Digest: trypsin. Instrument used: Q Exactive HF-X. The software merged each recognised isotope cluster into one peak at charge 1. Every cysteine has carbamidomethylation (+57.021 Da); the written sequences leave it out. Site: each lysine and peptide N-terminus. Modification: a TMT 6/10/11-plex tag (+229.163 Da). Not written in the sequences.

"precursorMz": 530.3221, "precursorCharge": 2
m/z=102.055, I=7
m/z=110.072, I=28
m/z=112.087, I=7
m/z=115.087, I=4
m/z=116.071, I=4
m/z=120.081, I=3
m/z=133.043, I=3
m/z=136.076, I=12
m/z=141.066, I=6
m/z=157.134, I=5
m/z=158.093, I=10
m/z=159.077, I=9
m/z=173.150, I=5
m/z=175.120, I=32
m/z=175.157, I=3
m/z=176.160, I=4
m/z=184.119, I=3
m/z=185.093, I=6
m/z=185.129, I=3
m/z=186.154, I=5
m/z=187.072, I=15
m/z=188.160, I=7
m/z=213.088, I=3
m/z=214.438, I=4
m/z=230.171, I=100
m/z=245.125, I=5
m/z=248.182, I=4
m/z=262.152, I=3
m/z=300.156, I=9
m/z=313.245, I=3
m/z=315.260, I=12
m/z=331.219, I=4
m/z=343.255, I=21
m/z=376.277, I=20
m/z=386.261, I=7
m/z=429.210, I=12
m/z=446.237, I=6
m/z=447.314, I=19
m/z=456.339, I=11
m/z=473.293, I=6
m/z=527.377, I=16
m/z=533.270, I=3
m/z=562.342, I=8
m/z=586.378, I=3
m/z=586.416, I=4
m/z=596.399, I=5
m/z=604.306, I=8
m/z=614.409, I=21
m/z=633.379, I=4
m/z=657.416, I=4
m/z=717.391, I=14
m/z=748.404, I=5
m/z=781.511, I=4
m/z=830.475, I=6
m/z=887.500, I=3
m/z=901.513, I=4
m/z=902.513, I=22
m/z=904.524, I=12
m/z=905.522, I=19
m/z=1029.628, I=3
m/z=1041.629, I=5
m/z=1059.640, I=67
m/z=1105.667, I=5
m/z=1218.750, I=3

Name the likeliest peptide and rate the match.
LLASPSSR, probability 0.99

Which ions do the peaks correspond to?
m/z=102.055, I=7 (none)
m/z=110.072, I=28 (none)
m/z=112.087, I=7 (immonium R-NH3)
m/z=115.087, I=4 (none)
m/z=116.071, I=4 (none)
m/z=120.081, I=3 (none)
m/z=133.043, I=3 (none)
m/z=136.076, I=12 (none)
m/z=141.066, I=6 (none)
m/z=157.134, I=5 (none)
m/z=158.093, I=10 (y1-NH3)
m/z=159.077, I=9 (none)
m/z=173.150, I=5 (none)
m/z=175.120, I=32 (y1)
m/z=175.157, I=3 (none)
m/z=176.160, I=4 (none)
m/z=184.119, I=3 (none)
m/z=185.093, I=6 (none)
m/z=185.129, I=3 (none)
m/z=186.154, I=5 (none)
m/z=187.072, I=15 (none)
m/z=188.160, I=7 (none)
m/z=213.088, I=3 (none)
m/z=214.438, I=4 (none)
m/z=230.171, I=100 (cleaved tag)
m/z=245.125, I=5 (y2-NH3)
m/z=248.182, I=4 (none)
m/z=262.152, I=3 (y2)
m/z=300.156, I=9 (none)
m/z=313.245, I=3 (none)
m/z=315.260, I=12 (a1)
m/z=331.219, I=4 (none)
m/z=343.255, I=21 (b1)
m/z=376.277, I=20 (none)
m/z=386.261, I=7 (none)
m/z=429.210, I=12 (y4-NH3)
m/z=446.237, I=6 (y4)
m/z=447.314, I=19 (none)
m/z=456.339, I=11 (b2)
m/z=473.293, I=6 (none)
m/z=527.377, I=16 (b3)
m/z=533.270, I=3 (y5)
m/z=562.342, I=8 (none)
m/z=586.378, I=3 (none)
m/z=586.416, I=4 (a4)
m/z=596.399, I=5 (b4-H2O)
m/z=604.306, I=8 (y6)
m/z=614.409, I=21 (b4)
m/z=633.379, I=4 (none)
m/z=657.416, I=4 (none)
m/z=717.391, I=14 (y7)
m/z=748.404, I=5 (none)
m/z=781.511, I=4 (none)
m/z=830.475, I=6 (none)
m/z=887.500, I=3 (none)
m/z=901.513, I=4 (none)
m/z=902.513, I=22 (none)
m/z=904.524, I=12 (none)
m/z=905.522, I=19 (none)
m/z=1029.628, I=3 (none)
m/z=1041.629, I=5 (none)
m/z=1059.640, I=67 (p)
m/z=1105.667, I=5 (none)
m/z=1218.750, I=3 (none)

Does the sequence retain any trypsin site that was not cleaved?
No, none.

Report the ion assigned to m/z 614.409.
It is b4 at m/z 614.409: the first 4 residues (LLAS), charge 1+.

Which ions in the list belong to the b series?
b1, b2, b3 and b4.